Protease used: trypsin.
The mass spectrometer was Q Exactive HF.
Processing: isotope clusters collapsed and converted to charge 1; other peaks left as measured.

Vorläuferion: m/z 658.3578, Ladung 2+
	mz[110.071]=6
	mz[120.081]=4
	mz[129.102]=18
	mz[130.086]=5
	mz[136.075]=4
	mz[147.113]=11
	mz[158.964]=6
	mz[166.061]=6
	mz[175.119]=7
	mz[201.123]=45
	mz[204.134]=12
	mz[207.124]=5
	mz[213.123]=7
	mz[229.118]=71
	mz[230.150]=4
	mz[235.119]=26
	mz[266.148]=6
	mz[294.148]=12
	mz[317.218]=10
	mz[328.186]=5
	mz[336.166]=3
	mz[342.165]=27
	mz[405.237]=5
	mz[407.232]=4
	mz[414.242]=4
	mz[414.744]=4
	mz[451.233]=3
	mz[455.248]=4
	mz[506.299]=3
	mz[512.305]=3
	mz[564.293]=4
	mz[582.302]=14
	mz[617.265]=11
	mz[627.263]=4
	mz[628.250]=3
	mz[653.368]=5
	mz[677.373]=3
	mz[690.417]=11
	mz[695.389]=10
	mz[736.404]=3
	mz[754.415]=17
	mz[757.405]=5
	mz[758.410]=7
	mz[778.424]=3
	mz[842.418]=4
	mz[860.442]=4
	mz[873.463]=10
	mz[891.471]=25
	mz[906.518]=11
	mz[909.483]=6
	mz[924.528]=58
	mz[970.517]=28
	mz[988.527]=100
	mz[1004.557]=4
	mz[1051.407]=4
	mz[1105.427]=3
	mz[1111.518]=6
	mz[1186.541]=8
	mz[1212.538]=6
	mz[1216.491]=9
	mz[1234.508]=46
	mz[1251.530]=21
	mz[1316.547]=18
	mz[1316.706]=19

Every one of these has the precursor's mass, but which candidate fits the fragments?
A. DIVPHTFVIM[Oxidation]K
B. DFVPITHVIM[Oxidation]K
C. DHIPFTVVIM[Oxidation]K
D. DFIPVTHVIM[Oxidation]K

A. Matching b and y ions: 12 for A, 6 for B, 6 for C and 6 for D.

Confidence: 99%
Annotation: imm H (110.071) | imm F (120.081) | y(1)-H2O (129.102) | y(1)-NH3 (130.086) | y(1) (147.113) | a(2) (201.123) | internal PH-CO (207.124) | b(2) (229.118) | y(2)-CH4SO (230.150) | internal PH (235.119) | y(2) (294.148) | b(3) (328.186) | internal PHT (336.166) | y(3) (407.232) | b(8) 2+ (455.248) | y(4) (506.299) | internal PHTFV (582.302) | y(5) (653.368) | y(6)-CH4SO (690.417) | internal PHTFVI (695.389) | y(6)-H2O (736.404) | y(6) (754.415) | y(7)-H2O (873.463) | y(7) (891.471) | b(8) (909.483) | y(8)-CH4SO (924.528) | y(8)-H2O (970.517) | y(8) (988.527) | b(9)-H2O (1004.557)